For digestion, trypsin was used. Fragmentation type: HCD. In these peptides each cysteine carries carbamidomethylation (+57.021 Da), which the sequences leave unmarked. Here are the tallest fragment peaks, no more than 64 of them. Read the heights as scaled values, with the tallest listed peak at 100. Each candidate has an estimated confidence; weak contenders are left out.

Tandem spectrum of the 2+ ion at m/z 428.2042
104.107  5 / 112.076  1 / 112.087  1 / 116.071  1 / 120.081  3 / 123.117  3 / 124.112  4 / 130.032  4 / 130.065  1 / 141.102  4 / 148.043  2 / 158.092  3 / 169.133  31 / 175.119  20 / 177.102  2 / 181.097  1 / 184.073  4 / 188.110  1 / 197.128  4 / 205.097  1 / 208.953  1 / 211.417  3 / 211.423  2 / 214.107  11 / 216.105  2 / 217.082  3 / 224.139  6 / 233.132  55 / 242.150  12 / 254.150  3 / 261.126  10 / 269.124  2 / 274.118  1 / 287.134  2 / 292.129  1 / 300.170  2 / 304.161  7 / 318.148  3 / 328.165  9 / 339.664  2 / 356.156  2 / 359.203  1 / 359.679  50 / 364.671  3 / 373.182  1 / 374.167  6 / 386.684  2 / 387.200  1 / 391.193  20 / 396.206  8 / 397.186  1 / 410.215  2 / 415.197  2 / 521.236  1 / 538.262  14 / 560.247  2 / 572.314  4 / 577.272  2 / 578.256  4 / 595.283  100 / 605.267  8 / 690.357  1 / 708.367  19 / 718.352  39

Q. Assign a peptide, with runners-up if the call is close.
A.
1. M[Oxidation]LGFSER, 99%

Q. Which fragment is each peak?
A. 112.087 is immonium R-NH3, 120.081 is immonium F, 158.092 is y1-NH3, 175.119 is y1, 177.102 is internal GF-CO, 197.128 is b2-CH4SO, 205.097 is internal GF, 217.082 is internal SE, 233.132 is a2, 254.150 is b3-CH4SO, 261.126 is b2, 274.118 is internal GFS-H2O, 287.134 is y2-NH3, 292.129 is internal GFS, 304.161 is y2, 318.148 is b3, 373.182 is y3-H2O, 374.167 is y3-NH3, 391.193 is y3, 396.206 is precursor-CH4SO++, 521.236 is y4-NH3, 538.262 is y4, 577.272 is y5-H2O, 578.256 is y5-NH3, 595.283 is y5, 690.357 is y6-H2O, 708.367 is y6

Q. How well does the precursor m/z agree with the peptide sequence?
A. Expected m/z 428.2051; deviation -2.1 ppm.

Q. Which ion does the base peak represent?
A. That's y5 at m/z 595.283, in other words the last 5 residues (GFSER), charge 1+.